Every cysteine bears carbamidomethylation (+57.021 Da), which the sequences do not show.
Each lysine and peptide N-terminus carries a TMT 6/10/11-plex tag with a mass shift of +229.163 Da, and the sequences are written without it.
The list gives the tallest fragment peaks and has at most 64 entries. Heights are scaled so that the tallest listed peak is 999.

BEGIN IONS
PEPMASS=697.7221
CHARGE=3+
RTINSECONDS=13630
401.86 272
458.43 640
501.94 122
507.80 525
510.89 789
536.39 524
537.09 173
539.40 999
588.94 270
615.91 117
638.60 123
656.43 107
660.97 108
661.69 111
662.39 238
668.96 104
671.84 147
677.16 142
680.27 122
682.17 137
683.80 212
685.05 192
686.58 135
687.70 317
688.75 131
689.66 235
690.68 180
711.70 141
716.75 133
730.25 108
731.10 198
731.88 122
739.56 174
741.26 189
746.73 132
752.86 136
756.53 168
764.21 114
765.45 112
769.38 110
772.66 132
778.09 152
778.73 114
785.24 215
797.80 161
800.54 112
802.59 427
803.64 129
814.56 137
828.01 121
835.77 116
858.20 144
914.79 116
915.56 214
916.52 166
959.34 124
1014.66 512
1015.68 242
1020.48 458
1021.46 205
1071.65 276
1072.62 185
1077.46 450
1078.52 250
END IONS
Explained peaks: [(458.43, "b6++"), (507.80, "b7++"), (510.89, "y8++"), (536.39, "b8++"), (539.40, "y9++"), (588.94, "y10++"), (662.39, "y5+"), (764.21, "b12++"), (802.59, "b5+"), (803.64, "b5+ M+1"), (915.56, "b6+"), (1014.66, "b7+"), (1015.68, "b7+ M+1"), (1020.48, "y8+"), (1021.46, "y8+ M+1"), (1071.65, "b8+"), (1072.62, "b8+ M+1"), (1077.46, "y9+"), (1078.52, "y9+ M+1")]
Best hit: LAFQLLVGPCTPVQYR (prob. 90%)
Elemental formula: C94[13C]4H156N23[15N]O24S | Monoisotopic mass: 2090.1550 Da | Intensity explained: 53% | Cleavages seen: 6 of 15 | Protein match: Flavin-containing monooxygenase 5 (Fmo5, Q8K4C0) | Location: 459-474 | Taxon: Rattus norvegicus | Precursor neutral mass: 2090.144 Da | Residues whose order the peaks leave open: L1-L5, P9-T11, V13-R16

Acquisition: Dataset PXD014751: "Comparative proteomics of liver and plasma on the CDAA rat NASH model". Sample origin: Rattus norvegicus. The sample: strain: Han Wistar (RjHan:WI); time: 12 weeks on diet; diet: CDAA and CSAA animals mixed in one TMT plex. Proteins were subjected to digestion with trypsin. Instrument: Orbitrap Fusion Lumos (fragmentation by CID). Fragment m/z values are accurate only to about 0.5.